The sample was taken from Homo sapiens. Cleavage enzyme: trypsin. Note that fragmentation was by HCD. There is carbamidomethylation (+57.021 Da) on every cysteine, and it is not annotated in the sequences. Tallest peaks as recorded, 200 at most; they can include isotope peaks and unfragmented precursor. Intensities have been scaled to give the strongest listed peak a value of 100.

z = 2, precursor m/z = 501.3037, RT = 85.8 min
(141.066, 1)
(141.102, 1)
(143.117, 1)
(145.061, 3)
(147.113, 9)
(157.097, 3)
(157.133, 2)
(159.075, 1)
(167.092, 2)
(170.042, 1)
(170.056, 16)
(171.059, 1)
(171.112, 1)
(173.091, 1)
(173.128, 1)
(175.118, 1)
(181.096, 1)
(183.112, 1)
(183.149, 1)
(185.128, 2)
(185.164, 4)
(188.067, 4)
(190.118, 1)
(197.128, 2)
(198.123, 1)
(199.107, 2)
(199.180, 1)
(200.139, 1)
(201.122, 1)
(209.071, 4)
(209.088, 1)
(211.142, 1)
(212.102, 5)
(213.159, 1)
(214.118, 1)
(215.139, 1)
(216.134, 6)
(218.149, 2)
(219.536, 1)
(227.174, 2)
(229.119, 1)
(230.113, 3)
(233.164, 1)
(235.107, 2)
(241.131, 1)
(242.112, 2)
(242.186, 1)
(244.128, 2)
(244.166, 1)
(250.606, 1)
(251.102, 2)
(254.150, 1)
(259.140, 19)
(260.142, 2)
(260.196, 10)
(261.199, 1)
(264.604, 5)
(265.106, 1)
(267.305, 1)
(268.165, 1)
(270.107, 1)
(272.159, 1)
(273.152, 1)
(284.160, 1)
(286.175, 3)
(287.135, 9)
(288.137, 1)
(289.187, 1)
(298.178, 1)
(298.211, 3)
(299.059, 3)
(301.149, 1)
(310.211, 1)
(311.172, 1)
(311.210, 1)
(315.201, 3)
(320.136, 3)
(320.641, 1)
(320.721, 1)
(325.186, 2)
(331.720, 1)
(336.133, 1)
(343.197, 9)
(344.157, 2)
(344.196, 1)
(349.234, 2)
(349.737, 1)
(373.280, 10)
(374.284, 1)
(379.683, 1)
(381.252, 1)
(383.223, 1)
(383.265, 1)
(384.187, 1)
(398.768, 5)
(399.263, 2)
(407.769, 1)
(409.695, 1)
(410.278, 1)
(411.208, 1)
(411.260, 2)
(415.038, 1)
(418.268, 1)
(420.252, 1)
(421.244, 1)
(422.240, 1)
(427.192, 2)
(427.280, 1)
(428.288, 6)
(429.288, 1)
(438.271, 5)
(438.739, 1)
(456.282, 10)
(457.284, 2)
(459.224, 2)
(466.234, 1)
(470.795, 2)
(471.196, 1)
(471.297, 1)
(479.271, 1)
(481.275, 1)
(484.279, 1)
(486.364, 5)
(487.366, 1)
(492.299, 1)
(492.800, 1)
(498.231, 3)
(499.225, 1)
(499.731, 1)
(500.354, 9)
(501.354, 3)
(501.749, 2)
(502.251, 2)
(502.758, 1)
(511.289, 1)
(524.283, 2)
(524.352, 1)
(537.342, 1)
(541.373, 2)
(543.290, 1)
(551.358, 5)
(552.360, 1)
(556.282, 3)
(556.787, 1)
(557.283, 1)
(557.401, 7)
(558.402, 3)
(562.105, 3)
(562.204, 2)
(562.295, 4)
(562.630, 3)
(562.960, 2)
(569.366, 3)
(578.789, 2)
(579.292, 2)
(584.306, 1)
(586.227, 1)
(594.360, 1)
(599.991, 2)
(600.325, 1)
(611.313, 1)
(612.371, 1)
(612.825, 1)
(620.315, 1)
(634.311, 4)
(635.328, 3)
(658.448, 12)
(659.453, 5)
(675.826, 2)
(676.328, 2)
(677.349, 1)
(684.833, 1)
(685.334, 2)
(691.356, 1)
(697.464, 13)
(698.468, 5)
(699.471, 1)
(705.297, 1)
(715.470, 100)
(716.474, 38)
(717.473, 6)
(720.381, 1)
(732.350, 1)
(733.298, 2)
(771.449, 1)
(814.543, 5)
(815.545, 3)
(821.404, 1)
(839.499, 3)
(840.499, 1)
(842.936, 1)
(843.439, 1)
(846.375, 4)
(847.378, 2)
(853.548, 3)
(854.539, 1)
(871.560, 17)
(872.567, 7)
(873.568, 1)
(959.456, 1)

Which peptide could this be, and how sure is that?
[Carbamyl]-SGVGTALLLK
Assignment confidence: 0.99

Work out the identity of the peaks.
int(GT-H2O) (141.066) | y1 (147.113) | int(GV) (157.097) | int(AL-CO) (157.133) | int(GT) (159.075) | b2-H2O (170.056) | b2-H2O iso1 (171.059) | int(TA) (173.091) | int(AL) (185.128) | b2 (188.067) | int(LL-CO) (199.180) | int(GTA-H2O) (212.102) | int(GVG) (214.118) | int(LL) (227.174) | int(GTA) (230.113) | y2-H2O (242.186) | a3 (259.140) | a3 iso1 (260.142) | y2 (260.196) | y2 iso1 (261.199) | int(TAL-H2O) (268.165) | int(TAL) (286.175) | b3 (287.135) | b3 iso1 (288.137) | int(ALL) (298.211) | y6-H2O^2 (320.721) | int(GTAL) (343.197) | b4 (344.157) | y7-H2O^2 (349.234) | y7-H2O^2 iso1 (349.737) | y3 (373.280) | y3 iso1 (374.284) | y8-H2O^2 (398.768) | y8-NH3^2 (399.263) | y8^2 (407.769) | b5-H2O (427.192) | y9-H2O^2 (427.280) | y4 (486.364) | y4 iso1 (487.366) | prec-H2O^2 (492.299) | prec-H2O^2 iso1 (492.800) | b6-H2O (498.231) | y5 (557.401) | y5 iso1 (558.402) | b7-H2O (611.313) | y6 (658.448) | y6 iso1 (659.453) | y7-H2O (697.464) | y7-H2O iso1 (698.468) | y7-H2O iso2 (699.471) | y7 (715.470) | y7 iso1 (716.474) | y7 iso2 (717.473) | y8 (814.543) | y8 iso1 (815.545) | y9-H2O (853.548) | y9-NH3 (854.539) | y9 (871.560) | y9 iso1 (872.567) | y9 iso2 (873.568)

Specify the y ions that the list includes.
y1, y2, y3, y4, y5, y6, y7, y8 and y9.

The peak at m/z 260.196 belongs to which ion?
m/z 260.196 is identified as y2, representing the last 2 residues (LK), charge 1+.

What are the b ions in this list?
b2, b3 and b4.